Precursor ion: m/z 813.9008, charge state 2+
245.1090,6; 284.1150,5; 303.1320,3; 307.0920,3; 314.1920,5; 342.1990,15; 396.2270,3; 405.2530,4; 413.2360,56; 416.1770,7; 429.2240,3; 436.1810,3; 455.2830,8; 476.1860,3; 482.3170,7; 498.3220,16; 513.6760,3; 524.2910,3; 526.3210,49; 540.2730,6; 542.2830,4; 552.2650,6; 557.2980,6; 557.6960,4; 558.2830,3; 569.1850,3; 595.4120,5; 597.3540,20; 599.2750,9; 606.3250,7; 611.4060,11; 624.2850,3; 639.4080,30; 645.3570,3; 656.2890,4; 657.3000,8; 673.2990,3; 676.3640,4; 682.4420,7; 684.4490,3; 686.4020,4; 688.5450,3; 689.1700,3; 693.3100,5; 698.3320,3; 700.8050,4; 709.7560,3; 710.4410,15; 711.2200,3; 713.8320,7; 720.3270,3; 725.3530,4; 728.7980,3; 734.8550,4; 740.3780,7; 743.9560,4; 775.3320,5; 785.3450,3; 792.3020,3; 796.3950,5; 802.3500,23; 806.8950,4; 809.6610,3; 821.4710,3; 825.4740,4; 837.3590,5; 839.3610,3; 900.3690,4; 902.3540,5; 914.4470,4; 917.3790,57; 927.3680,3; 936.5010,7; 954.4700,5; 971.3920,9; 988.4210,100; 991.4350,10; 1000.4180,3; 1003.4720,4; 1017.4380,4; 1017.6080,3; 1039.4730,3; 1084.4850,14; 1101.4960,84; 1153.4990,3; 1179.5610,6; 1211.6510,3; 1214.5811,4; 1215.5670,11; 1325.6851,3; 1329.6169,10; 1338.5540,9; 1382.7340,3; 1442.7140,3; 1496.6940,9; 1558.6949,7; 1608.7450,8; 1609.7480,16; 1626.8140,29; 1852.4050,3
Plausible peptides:
- ALLDILADEKENGPE (prob. 90%)
PTMs: none; Chemical formula: C70H115N17O27; Theoretical neutral mass: 1625.8148 Da; Precursor mass error: -17.1 ppm; Backbone bonds with an ion: 12 of 14; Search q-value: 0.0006; Termini: one end was not made by the enzyme
Annotated peaks: 245.1090 is y2, 416.1770 is y4, 673.2990 is y6, 802.3500 is y7, 917.3790 is y8, 988.4210 is y9, 1101.4960 is y10, 1214.5811 is y11, 1329.6169 is y12, 1442.7140 is y13, 413.2360 is b4, 526.3210 is b5, 639.4080 is b6, 710.4410 is b7, 825.4740 is b8, 1211.6510 is b11, 606.3250 is b11++, 1325.6851 is b12, 1382.7340 is b13, 740.3780 is b14++, 656.2890 is y6-NH3, 785.3450 is y7-NH3, 900.3690 is y8-NH3, 971.3920 is y9-NH3, 1084.4850 is y10-NH3, 599.2750 is y11-NH3++, 936.5010 is b9-H2O, 611.4060 is a6, 682.4420 is a7, 1626.8140 is prec, 342.1990 is internal LLD, 455.2830 is internal LLDI

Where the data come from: Digestion protease: trypsin. Spectra were acquired on timsTOF Pro.